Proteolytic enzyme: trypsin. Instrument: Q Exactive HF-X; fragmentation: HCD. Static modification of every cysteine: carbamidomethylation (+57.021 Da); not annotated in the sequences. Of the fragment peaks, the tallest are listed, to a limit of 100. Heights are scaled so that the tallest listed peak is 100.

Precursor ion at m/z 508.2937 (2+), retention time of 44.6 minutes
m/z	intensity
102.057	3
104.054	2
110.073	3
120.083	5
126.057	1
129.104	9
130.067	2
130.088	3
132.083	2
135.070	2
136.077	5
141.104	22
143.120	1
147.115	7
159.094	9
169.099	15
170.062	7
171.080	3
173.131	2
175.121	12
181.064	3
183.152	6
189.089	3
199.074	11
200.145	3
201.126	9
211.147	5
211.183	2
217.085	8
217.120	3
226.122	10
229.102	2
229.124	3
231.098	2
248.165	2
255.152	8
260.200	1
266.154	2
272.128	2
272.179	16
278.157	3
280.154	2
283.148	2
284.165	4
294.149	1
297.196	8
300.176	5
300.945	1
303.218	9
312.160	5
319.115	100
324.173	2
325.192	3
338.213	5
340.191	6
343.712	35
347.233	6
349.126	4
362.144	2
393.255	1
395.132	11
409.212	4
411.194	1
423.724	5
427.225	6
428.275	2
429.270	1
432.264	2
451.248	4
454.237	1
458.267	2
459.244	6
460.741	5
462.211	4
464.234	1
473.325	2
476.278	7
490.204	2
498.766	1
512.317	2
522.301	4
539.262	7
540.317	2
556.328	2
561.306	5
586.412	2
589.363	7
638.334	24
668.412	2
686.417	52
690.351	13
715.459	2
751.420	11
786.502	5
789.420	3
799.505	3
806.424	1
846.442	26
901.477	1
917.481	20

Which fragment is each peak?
{"y1": 147.115, "y2": 260.200, "y3": 347.233, "y4": 476.278, "y5": 589.363, "y6": 686.417, "y6²⁺": 343.712, "y7": 799.505, "b2": 217.085, "b4": 427.225, "y1-H2O": 129.104, "y1-NH3": 130.088, "y4-H2O": 458.267, "y6-H2O": 668.412, "b2-H2O": 199.074, "b3-H2O": 312.160, "b4-H2O": 409.212, "b5-H2O": 522.301, "a1": 102.057, "a2": 189.089, "PLE internal": 340.191}

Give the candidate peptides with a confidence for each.
ESIPLESIK
Est. probability: 0.99

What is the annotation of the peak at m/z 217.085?
The annotation at m/z 217.085 is b2, which stands for the first 2 residues (ES), charge 1+.